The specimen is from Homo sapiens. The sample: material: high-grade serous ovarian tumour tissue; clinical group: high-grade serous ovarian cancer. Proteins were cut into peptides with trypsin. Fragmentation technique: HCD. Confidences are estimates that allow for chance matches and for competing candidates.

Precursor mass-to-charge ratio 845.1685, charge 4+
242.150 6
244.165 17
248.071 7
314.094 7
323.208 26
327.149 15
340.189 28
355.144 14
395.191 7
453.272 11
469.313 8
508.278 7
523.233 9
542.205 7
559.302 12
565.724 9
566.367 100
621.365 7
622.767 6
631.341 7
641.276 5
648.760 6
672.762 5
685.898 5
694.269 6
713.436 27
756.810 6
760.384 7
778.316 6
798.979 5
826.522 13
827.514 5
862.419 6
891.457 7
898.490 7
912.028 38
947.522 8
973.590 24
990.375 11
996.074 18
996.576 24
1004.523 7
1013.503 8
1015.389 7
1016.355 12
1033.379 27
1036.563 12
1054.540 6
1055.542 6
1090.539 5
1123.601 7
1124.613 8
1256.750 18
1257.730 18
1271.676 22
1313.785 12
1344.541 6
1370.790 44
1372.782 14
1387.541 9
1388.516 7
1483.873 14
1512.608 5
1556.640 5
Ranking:
* (+43.01)-SC(+57.02)DKTHTC(+57.02)PPC(+57.02)PAPELLGGPSVFLFPPKPK (98%)
Modifications: carbamylation on the N-terminus, carbamidomethylation on C2, carbamidomethylation on C8 and carbamidomethylation on C11 | Monoisotopic mass: 3376.6407 Da | Precursor mass error: +1.3 ppm | Intensity explained: 68% | Measured neutral mass: 3376.645 Da | Order not fixed by the main ion series: S1-C8, P10-C11, P12-A13, P14-E15, P20-V22, P27-K28, P29-K30
Annotated peaks: 244.165 y2; 323.208 int(PPK); 340.189 int(PEL); 355.144 int(C(+57.02)PP); 395.191 int(PAPE); 453.272 int(PELL); 469.313 y4; 508.278 int(PAPEL); 523.233 int(PPC(+57.02)PA); 565.724 b9^2+; 566.367 y5; 621.365 int(PAPELL); 685.898 y13^2+; 694.269 b11^2+; 713.436 y6; 778.316 b13^2+; 798.979 y15^2+; 826.522 y7; 912.028 y17^2+; 973.590 y8; 996.074 y19^2+; 996.576 y19^2+ isotope; 1015.389 b8-H2O; 1016.355 b8-NH3; 1033.379 b8; 1124.613 y21^2+; 1256.750 y11; 1313.785 y12; 1370.790 y13; 1387.541 b11; 1483.873 y14